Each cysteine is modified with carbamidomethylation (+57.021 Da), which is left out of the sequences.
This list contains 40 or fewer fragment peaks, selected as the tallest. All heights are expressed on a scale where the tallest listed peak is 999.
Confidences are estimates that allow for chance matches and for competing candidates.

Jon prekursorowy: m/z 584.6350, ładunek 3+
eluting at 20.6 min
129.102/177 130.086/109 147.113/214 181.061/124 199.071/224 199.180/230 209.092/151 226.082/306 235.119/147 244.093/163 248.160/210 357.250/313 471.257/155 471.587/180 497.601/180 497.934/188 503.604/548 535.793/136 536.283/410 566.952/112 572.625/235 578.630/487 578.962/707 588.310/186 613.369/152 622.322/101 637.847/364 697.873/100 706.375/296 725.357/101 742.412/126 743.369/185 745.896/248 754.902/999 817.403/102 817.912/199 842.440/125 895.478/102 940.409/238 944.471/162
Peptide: ENPHVRYIEQTHTK [very high]
PTMs: none; Formula: C76H118N24O24; Monoisotopic mass: 1750.8751 Da; Explained intensity: 57%; Bond coverage: 7 of 13; Neutral mass: 1750.883 Da
Annotation: y1-H2O 129.102; y1-NH3 130.086; y1 147.113; b2-H2O 226.082; internal PH 235.119; b2 244.093; y2 248.160; y12(3+) 503.604; p-H2O(3+) 578.630; p-NH3(3+) 578.962; y9(2+) 588.310; y10(2+) 637.847; y11(2+) 706.375; y6-H2O 725.357; y6 743.369; y12-H2O(2+) 745.896; y12(2+) 754.902

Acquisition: Sampled organism(s): Homo sapiens. The sample: strain: U2OS; treatment: hydroxyurea; time: 24 h; extract: His10-SUMO-2 conjugate purification (denaturing). Proteolysis: trypsin. Fragmentation technique: HCD.